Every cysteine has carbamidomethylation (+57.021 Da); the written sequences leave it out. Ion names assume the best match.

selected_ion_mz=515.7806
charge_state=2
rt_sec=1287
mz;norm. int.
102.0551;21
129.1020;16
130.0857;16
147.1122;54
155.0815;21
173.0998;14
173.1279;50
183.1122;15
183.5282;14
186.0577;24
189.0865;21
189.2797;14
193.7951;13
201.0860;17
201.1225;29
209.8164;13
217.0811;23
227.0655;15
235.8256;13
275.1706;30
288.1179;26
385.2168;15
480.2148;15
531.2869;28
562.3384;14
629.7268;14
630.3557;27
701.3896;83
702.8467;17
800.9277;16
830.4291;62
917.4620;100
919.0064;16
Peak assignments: 147.11 is y1+ +K, 275.17 is y3+ +GA, 531.29 is y5+ +QQ, 630.36 is y6+ +V, 701.39 is y7+ +A, 830.43 is y8+ +E, 917.46 is y9+ +S, 201.12 is b2+ +IS, 129.10 is y1-H2O+, 130.09 is y1-NH3+, 385.22 is y4-H2O+, 183.11 is b2-H2O+, 173.13 is a2+, 189.09 is int. SE-CO, 201.09 is int. EA, 217.08 is int. SE, 288.12 is int. SEA, 102.06 is immonium E
Ranked matches:
  ISEAVQQGAK - confident, 99%
Modifications: none | Elemental formula: C43H75N13O16 | Precursor neutral mass: 1029.547 Da | Termini: one end was not made by the enzyme | Order not shown by the fragments: G8-A9

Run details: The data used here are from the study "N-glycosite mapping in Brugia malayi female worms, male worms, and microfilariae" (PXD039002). Source organism: Brugia malayi. Sample conditions: material: whole worms; time: adult female; treatment: PNGase F deglycosylation in 18O water; extract: total tryptic peptides (no enrichment). Protein digestion was performed with trypsin. The spectra come from Q Exactive, and fragmentation was by HCD.